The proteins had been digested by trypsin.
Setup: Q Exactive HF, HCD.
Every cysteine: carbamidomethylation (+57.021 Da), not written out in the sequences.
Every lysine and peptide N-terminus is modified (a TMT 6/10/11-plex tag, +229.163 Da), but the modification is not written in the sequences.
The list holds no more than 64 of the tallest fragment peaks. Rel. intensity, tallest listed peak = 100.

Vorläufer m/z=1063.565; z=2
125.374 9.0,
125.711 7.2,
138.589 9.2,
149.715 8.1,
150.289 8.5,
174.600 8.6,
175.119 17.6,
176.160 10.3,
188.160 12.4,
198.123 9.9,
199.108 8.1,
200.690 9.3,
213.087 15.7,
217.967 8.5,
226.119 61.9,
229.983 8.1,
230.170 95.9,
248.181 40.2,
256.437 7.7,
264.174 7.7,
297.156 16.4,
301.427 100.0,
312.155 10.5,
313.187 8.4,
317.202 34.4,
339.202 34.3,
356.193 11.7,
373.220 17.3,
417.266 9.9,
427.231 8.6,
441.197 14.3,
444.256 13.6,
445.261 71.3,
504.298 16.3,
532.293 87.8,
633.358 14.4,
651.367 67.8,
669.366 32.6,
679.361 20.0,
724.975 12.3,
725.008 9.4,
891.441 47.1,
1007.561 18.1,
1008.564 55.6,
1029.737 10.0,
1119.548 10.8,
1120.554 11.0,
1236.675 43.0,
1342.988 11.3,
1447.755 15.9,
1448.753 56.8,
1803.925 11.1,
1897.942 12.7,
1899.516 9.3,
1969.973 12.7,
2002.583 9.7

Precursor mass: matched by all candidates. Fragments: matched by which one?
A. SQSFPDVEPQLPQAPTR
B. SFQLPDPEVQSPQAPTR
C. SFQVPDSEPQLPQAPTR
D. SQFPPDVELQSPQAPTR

A, namely SQSFPDVEPQLPQAPTR. Matched fragment ions of the b and y series: 12 for A, 5 for B, 7 for C and 6 for D.

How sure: 0.99
Explained peaks: 175.12 = y1, 230.17 = tag ion, 297.16 = internal PQA, 312.16 = internal PDV, 317.20 = b1, 339.20 = internal PQL, 356.19 = y3-NH3, 373.22 = y3, 417.27 = a2, 427.23 = y4-NH3, 441.20 = internal PDVE, 444.26 = y4, 445.26 = b2, 504.30 = a3, 532.29 = b3, 651.37 = a4, 669.37 = y6, 679.36 = b4, 891.44 = b6, 1007.56 = y9, 1119.55 = b8, 1120.55 = b8 13C, 1447.76 = y13